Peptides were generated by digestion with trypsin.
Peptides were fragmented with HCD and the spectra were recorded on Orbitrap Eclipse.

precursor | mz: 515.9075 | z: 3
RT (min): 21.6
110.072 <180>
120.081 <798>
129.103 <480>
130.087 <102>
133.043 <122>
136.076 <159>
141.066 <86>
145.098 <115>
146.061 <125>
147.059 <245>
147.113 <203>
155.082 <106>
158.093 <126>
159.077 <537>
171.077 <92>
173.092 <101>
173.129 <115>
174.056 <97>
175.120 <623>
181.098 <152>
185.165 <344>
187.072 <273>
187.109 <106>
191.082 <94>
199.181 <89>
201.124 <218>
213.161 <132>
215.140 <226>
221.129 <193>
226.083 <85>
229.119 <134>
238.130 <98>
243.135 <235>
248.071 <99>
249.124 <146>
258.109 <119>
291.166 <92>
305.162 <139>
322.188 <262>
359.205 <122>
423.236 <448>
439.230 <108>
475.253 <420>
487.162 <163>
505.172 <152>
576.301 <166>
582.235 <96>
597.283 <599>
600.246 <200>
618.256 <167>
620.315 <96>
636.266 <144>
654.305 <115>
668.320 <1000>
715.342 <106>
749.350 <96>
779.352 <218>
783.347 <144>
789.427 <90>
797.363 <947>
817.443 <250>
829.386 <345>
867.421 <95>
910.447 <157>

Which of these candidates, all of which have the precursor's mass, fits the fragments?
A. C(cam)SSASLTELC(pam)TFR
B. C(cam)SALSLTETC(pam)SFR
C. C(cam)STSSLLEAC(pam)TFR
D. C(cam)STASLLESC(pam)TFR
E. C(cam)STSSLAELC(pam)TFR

C
Ion types: b and y; matched: 5 for A, 3 for B, 10 for C, 5 for D and 7 for E.

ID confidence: 90%
Annotation:
175.120: y1
322.188: y2
423.236: y3
597.283: y4
668.320: y5
797.363: y6
910.447: y7
248.071: b2
636.266: b6
749.350: b7
158.093: y1-NH3
305.162: y2-NH3
779.352: y6-H2O
505.172: b5-H2O
618.256: b6-H2O
133.043: a1
173.129: int. SL-CO
201.124: int. SL
215.140: int. LE-CO
221.129: int. TF-CO
243.135: int. LE
249.124: int. TF
120.081: immonium F